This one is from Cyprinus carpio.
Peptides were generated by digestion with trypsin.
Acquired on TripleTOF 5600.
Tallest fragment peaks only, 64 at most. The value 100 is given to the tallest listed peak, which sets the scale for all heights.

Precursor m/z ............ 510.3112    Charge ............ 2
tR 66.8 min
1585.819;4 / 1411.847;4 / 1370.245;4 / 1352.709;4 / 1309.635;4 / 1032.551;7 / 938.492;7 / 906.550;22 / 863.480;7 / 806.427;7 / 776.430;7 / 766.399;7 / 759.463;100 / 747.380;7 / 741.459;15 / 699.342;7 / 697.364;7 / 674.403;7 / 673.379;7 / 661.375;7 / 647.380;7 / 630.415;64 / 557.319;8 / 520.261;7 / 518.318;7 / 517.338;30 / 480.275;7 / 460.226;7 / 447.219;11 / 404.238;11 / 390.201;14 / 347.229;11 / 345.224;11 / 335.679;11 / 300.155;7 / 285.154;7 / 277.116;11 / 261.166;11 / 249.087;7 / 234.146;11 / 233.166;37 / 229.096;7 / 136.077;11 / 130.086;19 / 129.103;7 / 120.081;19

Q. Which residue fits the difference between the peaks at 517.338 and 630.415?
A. The step is 113.077; leucine or isoleucine (L/I) has residue mass 113.084 and matches it.

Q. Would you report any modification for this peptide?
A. Modifications to report: none.

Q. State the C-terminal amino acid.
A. It is lysine (K).

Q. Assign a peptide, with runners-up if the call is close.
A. {"LFEIGLLSK": "99%"}

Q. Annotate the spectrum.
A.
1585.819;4 [?] / 1411.847;4 [?] / 1370.245;4 [?] / 1352.709;4 [?] / 1309.635;4 [?] / 1032.551;7 [?] / 938.492;7 [?] / 906.550;22 [?] / 863.480;7 [?] / 806.427;7 [?] / 776.430;7 [?] / 766.399;7 [?] / 759.463;100 [y7] / 747.380;7 [?] / 741.459;15 [y7-H2O] / 699.342;7 [?] / 697.364;7 [?] / 674.403;7 [?] / 673.379;7 [b6] / 661.375;7 [?] / 647.380;7 [?] / 630.415;64 [y6] / 557.319;8 [?] / 520.261;7 [?] / 518.318;7 [?] / 517.338;30 [y5] / 480.275;7 [?] / 460.226;7 [?] / 447.219;11 [?] / 404.238;11 [?] / 390.201;14 [b3] / 347.229;11 [y3] / 345.224;11 [?] / 335.679;11 [?] / 300.155;7 [internal EIG] / 285.154;7 [?] / 277.116;11 [?] / 261.166;11 [?] / 249.087;7 [?] / 234.146;11 [y2] / 233.166;37 [a2] / 229.096;7 [?] / 136.077;11 [?] / 130.086;19 [y1-NH3] / 129.103;7 [y1-H2O] / 120.081;19 [imm. F]

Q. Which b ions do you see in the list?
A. b3 and b6.

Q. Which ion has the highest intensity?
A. Assignment for m/z 759.463: y7, i.e. the last 7 residues (EIGLLSK), charge 1+.

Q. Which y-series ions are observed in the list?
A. y2, y3, y5, y6 and y7.